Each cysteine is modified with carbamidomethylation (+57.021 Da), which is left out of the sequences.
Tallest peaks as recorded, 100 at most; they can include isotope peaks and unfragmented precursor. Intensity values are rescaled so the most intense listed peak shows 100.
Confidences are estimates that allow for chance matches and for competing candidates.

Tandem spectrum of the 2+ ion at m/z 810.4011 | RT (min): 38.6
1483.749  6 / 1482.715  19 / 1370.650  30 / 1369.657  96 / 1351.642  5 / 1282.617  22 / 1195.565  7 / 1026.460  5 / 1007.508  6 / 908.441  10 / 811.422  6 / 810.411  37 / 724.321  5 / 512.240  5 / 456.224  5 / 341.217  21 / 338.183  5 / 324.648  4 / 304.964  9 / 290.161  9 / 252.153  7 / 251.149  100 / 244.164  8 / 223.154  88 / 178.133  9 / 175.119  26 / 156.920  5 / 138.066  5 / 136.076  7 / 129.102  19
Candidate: HLSSSTVAISYSPDR
Estimated confidence: confident, 99%
Calculated monoisotopic mass: 1618.7951 Da
Matched intensity: 76%
Bond coverage: 9 of 14
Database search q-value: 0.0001
From protein: MAP7 domain-containing protein 2 (Map7d2, A2AG50)
Organism: Mus musculus
Peak annotations: 175.119 -> y1, 724.321 -> y6, 908.441 -> y8, 1007.508 -> y9, 1195.565 -> y11, 1282.617 -> y12, 1369.657 -> y13, 1482.715 -> y14, 251.149 -> b2, 338.183 -> b3, 512.240 -> b5, 456.224 -> y4-H2O, 1351.642 -> y13-H2O, 223.154 -> a2, 136.076 -> imm. Y, 252.153 -> b2 iso1, 1370.650 -> y13 iso1

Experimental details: Derived from Mus musculus. Sample conditions: material: male germ cells; fraction: fraction 3. The protein sample was treated with trypsin for digestion. Mass spectrometer Q Exactive HF, fragmentation HCD.